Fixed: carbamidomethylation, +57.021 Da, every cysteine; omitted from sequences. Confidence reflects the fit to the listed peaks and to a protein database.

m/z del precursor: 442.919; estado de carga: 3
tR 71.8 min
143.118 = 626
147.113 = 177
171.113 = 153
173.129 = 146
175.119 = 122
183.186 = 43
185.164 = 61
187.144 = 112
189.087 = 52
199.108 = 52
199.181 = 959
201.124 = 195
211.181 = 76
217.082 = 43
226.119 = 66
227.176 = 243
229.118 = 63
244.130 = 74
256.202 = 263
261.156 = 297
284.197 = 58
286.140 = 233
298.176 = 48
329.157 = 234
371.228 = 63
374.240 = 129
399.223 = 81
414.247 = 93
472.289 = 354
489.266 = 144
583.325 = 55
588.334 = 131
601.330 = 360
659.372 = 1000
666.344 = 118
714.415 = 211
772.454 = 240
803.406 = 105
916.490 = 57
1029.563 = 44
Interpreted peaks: 147.113 [y1+], 171.113 [a2+], 666.344 [y6+], 803.406 [y7+], 916.490 [y8+], 199.108 [b2+], 298.176 [b3+]
Candidate peptides:
  PTVILHGYEAVK, 85%
  something else, 15%
Modifications: none; Formula: C62H99N15O17; Calculated mass: 1325.7343 Da; Share of listed intensity explained: 9%; Order not fixed by the main ion series: P1-T2, G7-V11

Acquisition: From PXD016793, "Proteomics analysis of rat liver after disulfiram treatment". Material from Rattus norvegicus was analysed. The digesting enzyme was trypsin. The instrument in this experiment was Q Exactive; ions were fragmented by HCD.